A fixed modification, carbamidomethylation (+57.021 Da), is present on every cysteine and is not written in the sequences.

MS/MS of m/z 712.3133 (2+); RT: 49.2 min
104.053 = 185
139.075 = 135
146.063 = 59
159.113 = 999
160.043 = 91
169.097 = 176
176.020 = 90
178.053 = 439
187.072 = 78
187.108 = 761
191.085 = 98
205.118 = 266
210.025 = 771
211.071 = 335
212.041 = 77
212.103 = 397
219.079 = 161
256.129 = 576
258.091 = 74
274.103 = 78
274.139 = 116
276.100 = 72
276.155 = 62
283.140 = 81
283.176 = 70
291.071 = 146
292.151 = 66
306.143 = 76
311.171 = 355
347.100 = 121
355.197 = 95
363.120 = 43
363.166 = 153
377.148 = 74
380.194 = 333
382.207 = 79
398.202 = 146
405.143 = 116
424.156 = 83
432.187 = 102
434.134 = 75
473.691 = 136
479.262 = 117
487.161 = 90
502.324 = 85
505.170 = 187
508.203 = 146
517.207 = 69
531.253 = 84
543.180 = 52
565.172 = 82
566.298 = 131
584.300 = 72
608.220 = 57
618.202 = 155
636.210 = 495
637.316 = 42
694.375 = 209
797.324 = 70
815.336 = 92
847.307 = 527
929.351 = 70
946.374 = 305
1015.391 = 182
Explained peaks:
- 205.118: y2
- 292.151: y3
- 219.079: b2
- 276.100: b3
- 405.143: b4
- 565.172: b5
- 636.210: b6
- 847.307: b8
- 946.374: b9
- 187.108: y2-H2O
- 274.139: y3-H2O
- 258.091: b3-H2O
- 618.202: b6-H2O
- 929.351: b9-NH3
- 1015.391: b10-H2O
- 191.085: a2
- 377.148: a4
- 274.103: int(SGE)
- 283.140: int(APN)
- 311.171: int(PNV)
- 347.100: int(GEC)
- 382.207: int(APNV)
- 398.202: int(PNVS)
- 434.134: int(SGEC)
- 584.300: int(PNVSVS)
- 104.053: imm. M
Peptide call: MSGECAPNVSVSVS
Posterior probability: 99%
Modified residues: only the fixed ones
Error: +0.1 ppm
Share of listed intensity explained: 41%
Backbone bonds with an ion: 9 of 13
Source protein: Keratin, type II cytoskeletal 1 (KRT1, P04264)
Protein's organism: Homo sapiens
Peptide ends: one end was not made by the enzyme
Order not shown by the fragments: M1-S2, P7-N8, S10-V11, V13-S14

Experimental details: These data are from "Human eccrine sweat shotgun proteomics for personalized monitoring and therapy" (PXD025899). The sample derives from Homo sapiens. Conditions of this sample: run type: pooled QC. The enzyme used for digestion was trypsin. Recorded with HCD fragmentation (instrument: Q Exactive Plus).